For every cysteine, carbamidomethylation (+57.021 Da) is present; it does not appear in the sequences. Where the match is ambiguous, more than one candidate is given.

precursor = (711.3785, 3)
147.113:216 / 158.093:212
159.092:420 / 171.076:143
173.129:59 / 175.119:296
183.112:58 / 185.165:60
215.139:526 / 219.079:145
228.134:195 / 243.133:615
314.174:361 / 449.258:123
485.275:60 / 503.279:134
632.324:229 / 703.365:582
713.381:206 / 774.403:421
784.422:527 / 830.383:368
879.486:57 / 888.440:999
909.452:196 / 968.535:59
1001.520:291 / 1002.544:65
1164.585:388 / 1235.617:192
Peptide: IEAVTGAAALAYLNAAEEQVK
Match confidence: 99%
Formula: C94H154N24O32; Monoisotopic mass: 2131.1161 Da; Precursor mass error: -1.1 ppm; Explained intensity: 74%; Backbone bonds with an ion: 13 of 20; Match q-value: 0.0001; Source protein: Alanine--tRNA ligase (alaS, Q88EI8); Protein positions: 694-714; Measured neutral mass: 2131.114 Da
Assignments:
147.113:216 "y1" / 158.093:212 "n/a"
159.092:420 "n/a" / 171.076:143 "n/a"
173.129:59 "n/a" / 175.119:296 "n/a"
183.112:58 "n/a" / 185.165:60 "n/a"
215.139:526 "a2" / 219.079:145 "n/a"
228.134:195 "internal LN" / 243.133:615 "b2"
314.174:361 "b3" / 449.258:123 "n/a"
485.275:60 "y4-18" / 503.279:134 "y4"
632.324:229 "y5" / 703.365:582 "y6"
713.381:206 "b8" / 774.403:421 "y7"
784.422:527 "b9" / 830.383:368 "n/a"
879.486:57 "b10-18" / 888.440:999 "y8"
909.452:196 "n/a" / 968.535:59 "b11"
1001.520:291 "y9" / 1002.544:65 "n/a"
1164.585:388 "y10" / 1235.617:192 "y11"

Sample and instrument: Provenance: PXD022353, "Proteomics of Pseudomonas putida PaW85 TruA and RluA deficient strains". organism=Pseudomonas putida KT2440. Conditions of this sample: strain: PaW85 (KT2440 isogenic); material: whole cells; genotype: wild type; medium: M9 glucose + casamino acids; time: mid-log phase. Digest: trypsin. Run on LTQ Orbitrap XL.